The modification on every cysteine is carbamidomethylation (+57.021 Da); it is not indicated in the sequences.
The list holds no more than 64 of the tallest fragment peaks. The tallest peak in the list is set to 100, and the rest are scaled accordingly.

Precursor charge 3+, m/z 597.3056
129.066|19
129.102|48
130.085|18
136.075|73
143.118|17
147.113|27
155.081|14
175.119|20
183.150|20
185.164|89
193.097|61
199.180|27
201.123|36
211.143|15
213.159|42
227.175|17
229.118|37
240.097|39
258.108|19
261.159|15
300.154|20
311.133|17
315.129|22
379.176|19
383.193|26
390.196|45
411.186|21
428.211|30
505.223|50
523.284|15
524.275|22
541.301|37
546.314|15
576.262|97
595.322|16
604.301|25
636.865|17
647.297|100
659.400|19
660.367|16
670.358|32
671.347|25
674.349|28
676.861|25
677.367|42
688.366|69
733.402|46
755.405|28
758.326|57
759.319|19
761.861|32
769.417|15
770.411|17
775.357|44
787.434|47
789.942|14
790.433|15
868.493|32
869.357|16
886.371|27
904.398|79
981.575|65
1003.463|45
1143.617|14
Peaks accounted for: {"y(1)": 147.113, "y(3)": 390.196, "y(4)": 505.223, "y(5)": 576.262, "y(6)": 647.297, "y(7)": 775.357, "y(8)": 904.398, "y(9)": 1003.463, "b(3)": 315.129, "b(4)": 428.211, "b(5)": 541.301, "b(6)": 688.366, "b(7)": 787.434, "b(10)": 1143.617, "y(1)-H2O": 129.102, "y(1)-NH3": 130.085, "y(7)-NH3": 758.326, "y(7)-H2O^2": 379.176, "b(4)-NH3": 411.186, "b(5)-H2O": 523.284, "b(5)-NH3": 524.275, "b(6)-H2O": 670.358, "b(6)-NH3": 671.347, "b(7)-H2O": 769.417, "b(7)-NH3": 770.411, "b(8)-H2O": 868.493, "a(6)": 660.367, "internal-II-CO": 199.180, "internal-DI-CO": 201.123, "internal-II": 227.175, "internal-DI": 229.118, "internal-EQ-H2O": 240.097, "internal-EQ": 258.108, "internal-IF": 261.159, "internal-ADI": 300.154}
What it could be:
#1 QADIIFVVEQAADNEK, 0.99
Elemental formula: C78H124N20O28; Precursor error: +3.1 ppm; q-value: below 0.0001; From protein: Apolipophorins (100120378, A0A7M7G5E8); Protein's organism: Nasonia vitripennis; Residues whose order the peaks leave open: Q1-D3, N14-E15

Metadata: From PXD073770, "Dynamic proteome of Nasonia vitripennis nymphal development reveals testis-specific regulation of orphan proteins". The sample was obtained from Nasonia vitripennis. For digestion, trypsin was used. Mass spectrometer: Q Exactive HF.